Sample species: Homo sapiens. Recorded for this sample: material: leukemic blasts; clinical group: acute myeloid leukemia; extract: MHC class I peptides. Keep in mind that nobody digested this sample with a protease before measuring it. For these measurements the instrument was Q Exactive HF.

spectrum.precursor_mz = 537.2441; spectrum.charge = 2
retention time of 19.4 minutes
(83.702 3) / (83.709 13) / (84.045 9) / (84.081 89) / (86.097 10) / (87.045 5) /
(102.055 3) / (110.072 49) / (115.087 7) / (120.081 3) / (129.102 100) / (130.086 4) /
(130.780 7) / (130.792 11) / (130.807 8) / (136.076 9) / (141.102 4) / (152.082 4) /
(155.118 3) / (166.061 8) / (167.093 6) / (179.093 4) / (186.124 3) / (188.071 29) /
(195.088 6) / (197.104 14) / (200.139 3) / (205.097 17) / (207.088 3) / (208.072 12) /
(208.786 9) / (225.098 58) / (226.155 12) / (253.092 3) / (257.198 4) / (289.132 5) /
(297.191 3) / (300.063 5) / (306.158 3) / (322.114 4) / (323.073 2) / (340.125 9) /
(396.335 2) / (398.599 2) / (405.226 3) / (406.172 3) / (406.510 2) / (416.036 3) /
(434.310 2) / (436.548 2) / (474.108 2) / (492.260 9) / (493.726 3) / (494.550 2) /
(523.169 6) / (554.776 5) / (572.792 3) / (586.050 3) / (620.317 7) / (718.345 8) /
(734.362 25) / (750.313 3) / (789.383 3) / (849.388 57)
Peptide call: SHDNQSVRM (prob. 99%)
Modified residues: none; Formula: C41H68N16O16S; Calculated monoisotopic mass: 1072.4720 Da; Precursor error: +1.5 ppm; Intensity explained: 36%; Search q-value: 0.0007; Protein: tRNA methyltransferase 10 homolog A (TRMT10A, Q8TBZ6); Species: Homo sapiens; Neutral mass: 1072.474 Da; Order not fixed by the main ion series: R8-M9
Annotation:
306.158,y2
405.226,y3
492.260,y4
620.317,y5
734.362,y6
849.388,y7
493.726,y8++
225.098,b2
340.125,b3
289.132,y2-NH3
207.088,b2-H2O
322.114,b3-H2O
750.313,b7-H2O
197.104,a2
84.045,Q-NH3 immonium
110.072,H immonium